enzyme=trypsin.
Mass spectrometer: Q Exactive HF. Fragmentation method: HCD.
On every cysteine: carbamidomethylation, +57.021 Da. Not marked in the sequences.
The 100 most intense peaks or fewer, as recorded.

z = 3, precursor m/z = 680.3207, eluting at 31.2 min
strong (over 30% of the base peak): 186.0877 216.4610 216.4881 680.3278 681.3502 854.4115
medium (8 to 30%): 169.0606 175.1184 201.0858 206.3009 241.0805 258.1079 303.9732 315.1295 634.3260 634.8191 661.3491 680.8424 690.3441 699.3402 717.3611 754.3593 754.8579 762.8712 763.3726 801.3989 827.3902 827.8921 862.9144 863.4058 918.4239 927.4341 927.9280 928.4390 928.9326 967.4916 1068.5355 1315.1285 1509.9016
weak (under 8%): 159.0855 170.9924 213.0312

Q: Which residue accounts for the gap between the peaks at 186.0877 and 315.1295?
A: The gap equals 129.0418 and corresponds to glutamate (E), which has a residue mass of 129.0426.

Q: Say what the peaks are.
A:
ion	m/z
y1	175.12
y6	717.36
y7	854.41
y8	967.49
y9	1068.54
y11++	634.33
y13++	762.87
y14++	827.39
y15++	862.91
y16++	927.43
b2	186.09
b3	315.13
y6-H2O	699.34
y13-NH3++	754.36
y16-H2O++	918.42
b2-NH3	169.06
EA internal	201.09
QE internal	258.11
y13-NH3++ isotope	754.86
y13++ isotope	763.37
y14++ isotope	827.89
y16++ isotope	927.93

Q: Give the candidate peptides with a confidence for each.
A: GQEAEQEAQTIHEENVAR
Confidence: 99%

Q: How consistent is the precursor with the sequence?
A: We calculate m/z 680.3190, so the error is +2.5 ppm.

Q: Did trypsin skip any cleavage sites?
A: Zero missed sites.

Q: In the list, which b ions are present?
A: b2 and b3.